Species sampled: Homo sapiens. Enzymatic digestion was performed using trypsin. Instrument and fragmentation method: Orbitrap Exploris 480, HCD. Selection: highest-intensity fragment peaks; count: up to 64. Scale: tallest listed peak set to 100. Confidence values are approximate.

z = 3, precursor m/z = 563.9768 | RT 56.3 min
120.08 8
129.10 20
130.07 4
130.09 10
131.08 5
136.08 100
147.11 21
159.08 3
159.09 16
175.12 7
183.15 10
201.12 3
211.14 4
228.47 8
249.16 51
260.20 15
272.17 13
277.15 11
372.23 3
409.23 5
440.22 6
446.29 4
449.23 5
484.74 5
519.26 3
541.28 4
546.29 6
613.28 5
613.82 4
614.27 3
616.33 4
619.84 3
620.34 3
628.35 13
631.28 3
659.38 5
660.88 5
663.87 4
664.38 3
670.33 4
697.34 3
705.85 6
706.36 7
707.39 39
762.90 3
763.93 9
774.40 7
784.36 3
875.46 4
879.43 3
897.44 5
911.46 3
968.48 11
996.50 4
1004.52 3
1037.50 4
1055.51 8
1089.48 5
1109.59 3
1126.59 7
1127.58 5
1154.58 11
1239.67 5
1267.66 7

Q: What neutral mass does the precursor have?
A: 1688.909 Da, obtained as 3 × (m/z − 1.00728).

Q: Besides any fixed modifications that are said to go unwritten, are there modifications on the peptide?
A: No, none to report.

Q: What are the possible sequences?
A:
#1 YLSAPERDQLASVLK: 0.99

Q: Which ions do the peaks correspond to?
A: 129.10 (y1-H2O), 130.09 (y1-NH3), 131.08 (int. SA-CO), 136.08 (imm(Y)), 147.11 (y1), 159.08 (int. SA), 201.12 (int. LS), 249.16 (a2), 260.20 (y2), 277.15 (b2), 613.82 (b11-H2O^2), 619.84 (y11-NH3^2), 628.35 (y11^2), 663.87 (y12^2), 707.39 (y13^2), 763.93 (y14^2)

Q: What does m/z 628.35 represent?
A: m/z 628.35 is due to y11^2, that is, the last 11 residues (PERDQLASVLK), charge 2+.

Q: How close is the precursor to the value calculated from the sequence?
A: The m/z calculates to 563.9772, so the error is -0.7 ppm.